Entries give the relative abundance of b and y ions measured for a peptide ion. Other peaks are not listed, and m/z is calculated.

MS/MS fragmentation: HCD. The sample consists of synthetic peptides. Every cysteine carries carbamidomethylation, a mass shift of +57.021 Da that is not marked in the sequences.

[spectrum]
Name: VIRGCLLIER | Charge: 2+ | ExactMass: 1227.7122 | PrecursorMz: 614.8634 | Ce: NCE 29
m/z,intensité,attribution
175.119,1.00,y1
213.160,0.11,b2
304.162,0.08,y2
369.261,0.20,b3
508.787,0.12,y8^2
586.313,0.09,b5
699.397,0.08,b6
812.481,0.44,b7
860.466,0.60,y7
925.565,0.34,b8
1054.608,0.80,b9

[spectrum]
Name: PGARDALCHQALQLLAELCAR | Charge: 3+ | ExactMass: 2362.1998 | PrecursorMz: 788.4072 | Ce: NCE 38
m/z,intensité,attribution
155.081,0.04,b2
175.119,0.24,y1
226.119,0.02,b3
246.156,0.06,y2
249.127,0.02,b5^2
341.188,0.05,b7^2
382.220,0.04,b4
406.187,0.08,y3
421.203,0.11,b8^2
489.732,0.41,b9^2
497.247,0.12,b5
519.271,0.29,y4
553.762,1.00,b10^2
568.284,0.10,b6
589.280,0.60,b11^2
645.822,0.20,b12^2
648.313,0.16,y5
681.368,0.34,b7
709.852,0.18,b13^2
719.350,0.42,y6
766.394,0.05,b14^2
832.435,0.49,y7
841.398,0.42,b8
945.519,0.38,y8
978.457,0.30,b9
1073.577,0.41,y9
1106.516,0.03,b10
1186.661,0.29,y10
1257.698,0.29,y11
1290.637,0.02,b12
1385.757,0.05,y12

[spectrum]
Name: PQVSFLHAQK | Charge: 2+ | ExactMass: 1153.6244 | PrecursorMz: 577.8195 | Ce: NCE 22
m/z,intensité,attribution
147.113,0.11,y1
226.119,0.79,b2
275.171,0.09,y2
325.187,0.36,b3
346.208,0.18,y3
412.219,0.03,b4
483.267,0.14,y4
504.767,0.21,b9^2
529.293,0.19,y9^2
559.287,0.03,b5
596.352,0.06,y5
672.372,0.05,b6
743.420,0.11,y6
809.430,0.10,b7
830.452,0.61,y7
880.468,0.10,b8
929.520,1.00,y8
1008.526,0.12,b9
1057.579,0.06,y9

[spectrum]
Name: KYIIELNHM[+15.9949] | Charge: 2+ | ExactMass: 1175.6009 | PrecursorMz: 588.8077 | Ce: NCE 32
m/z,intensité,attribution
166.053,0.52,y1
292.166,0.47,b2
303.112,0.77,y2
405.250,0.47,b3
417.155,0.42,y3
506.285,0.14,b8^2
518.334,0.23,b4
530.239,0.38,y4
647.376,0.13,b5
659.282,0.59,y5
760.460,0.14,b6
772.366,0.94,y6
874.503,0.20,b7
885.450,1.00,y7
1011.562,0.08,b8
1048.513,0.45,y8

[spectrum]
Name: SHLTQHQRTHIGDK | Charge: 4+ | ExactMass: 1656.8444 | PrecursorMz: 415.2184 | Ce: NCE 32
m/z,intensité,attribution
147.113,0.33,y1
225.098,0.94,b2
262.140,0.11,y2
319.161,0.38,y3
338.182,0.20,b3
364.528,0.11,y9^3
409.543,0.04,b10^3
432.245,0.18,y4
439.230,0.04,b4
440.897,0.09,y11^3
477.759,0.22,y8^2
478.592,0.13,y12^3
504.587,0.12,b13^3
524.278,0.03,y13^3
546.289,0.21,y9^2
567.289,0.05,b5
610.318,0.12,y10^2
613.810,0.11,b10^2
660.842,0.26,y11^2
704.347,1.00,b6